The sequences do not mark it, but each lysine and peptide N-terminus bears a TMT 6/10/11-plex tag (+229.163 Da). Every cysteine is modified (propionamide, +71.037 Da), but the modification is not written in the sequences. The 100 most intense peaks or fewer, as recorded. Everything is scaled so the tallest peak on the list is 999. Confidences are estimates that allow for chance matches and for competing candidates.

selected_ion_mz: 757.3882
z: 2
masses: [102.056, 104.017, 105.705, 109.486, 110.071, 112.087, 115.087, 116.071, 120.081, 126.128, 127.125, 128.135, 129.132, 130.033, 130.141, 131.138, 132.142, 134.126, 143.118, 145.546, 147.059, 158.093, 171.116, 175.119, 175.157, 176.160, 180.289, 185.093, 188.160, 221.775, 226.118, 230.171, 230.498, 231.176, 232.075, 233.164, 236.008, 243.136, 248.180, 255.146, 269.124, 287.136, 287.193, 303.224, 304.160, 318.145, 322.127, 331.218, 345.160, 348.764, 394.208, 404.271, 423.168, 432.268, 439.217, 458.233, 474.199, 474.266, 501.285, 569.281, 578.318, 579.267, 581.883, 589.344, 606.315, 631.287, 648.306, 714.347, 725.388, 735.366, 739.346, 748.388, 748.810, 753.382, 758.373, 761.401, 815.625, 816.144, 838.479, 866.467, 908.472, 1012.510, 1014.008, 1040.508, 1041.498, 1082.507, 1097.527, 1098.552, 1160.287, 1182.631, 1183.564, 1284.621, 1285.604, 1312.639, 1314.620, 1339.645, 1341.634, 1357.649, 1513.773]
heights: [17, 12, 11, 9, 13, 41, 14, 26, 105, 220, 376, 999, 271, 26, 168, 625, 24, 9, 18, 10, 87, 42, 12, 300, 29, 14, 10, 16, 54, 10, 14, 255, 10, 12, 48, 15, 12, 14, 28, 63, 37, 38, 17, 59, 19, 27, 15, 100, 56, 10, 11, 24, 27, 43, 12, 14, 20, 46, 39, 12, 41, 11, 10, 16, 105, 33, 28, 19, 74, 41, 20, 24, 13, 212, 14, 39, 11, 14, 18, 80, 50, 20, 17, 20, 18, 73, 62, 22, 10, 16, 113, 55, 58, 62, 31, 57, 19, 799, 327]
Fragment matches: 175.119 (y1+), 304.160 (y2+), 474.266 (y4+), 648.306 (y5+), 761.401 (y6+), 908.472 (y7+), 1082.507 (y8+), 1183.564 (y9+), 331.218 (b1+), 432.268 (b2+), 606.315 (b3+), 753.382 (b4+), 866.467 (b5+), 1040.508 (b6+), 1097.527 (b7+), 1339.645 (b9+), 158.093 (y1-NH3+), 287.136 (y2-NH3+), 631.287 (y5-NH3+), 735.366 (b4-H2O+), 303.224 (a1+), 404.271 (a2+), 578.318 (a3+), 725.388 (a4+), 748.388 (p-H2O++), 1513.773 (p+), 345.160 (internal ICG), 423.168 (internal TCF), 474.199 (internal CGLE), 102.056 (immonium E), 112.087 (immonium R-NH3), 120.081 (immonium F), 230.171 (cleaved tag), 126.128 (reporter ion), 127.125 (reporter ion), 128.135 (reporter ion), 129.132 (reporter ion), 130.141 (reporter ion), 131.138 (reporter ion), 132.142 (reporter ion isotope), 231.176 (cleaved tag isotope)
ID: TTCFICGLER 99%
Mods: only the fixed ones; Chemical formula: C62[13C]4H109N16[15N]O19S2; Calculated monoisotopic mass: 1512.7632 Da; Precursor error: -0.9 ppm; Residues whose order the peaks leave open: none

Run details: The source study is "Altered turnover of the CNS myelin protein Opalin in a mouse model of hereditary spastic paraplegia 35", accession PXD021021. The origin of the sample is Mus musculus. Sample conditions: material: brain myelin; mixed conditions: wild type and FA2H knockout at 6, 13 and 17 months. Proteolysis was carried out with trypsin. The measurements were made on LTQ Orbitrap Velos. Processing: isotope clusters collapsed and converted to charge 1; other peaks left as measured.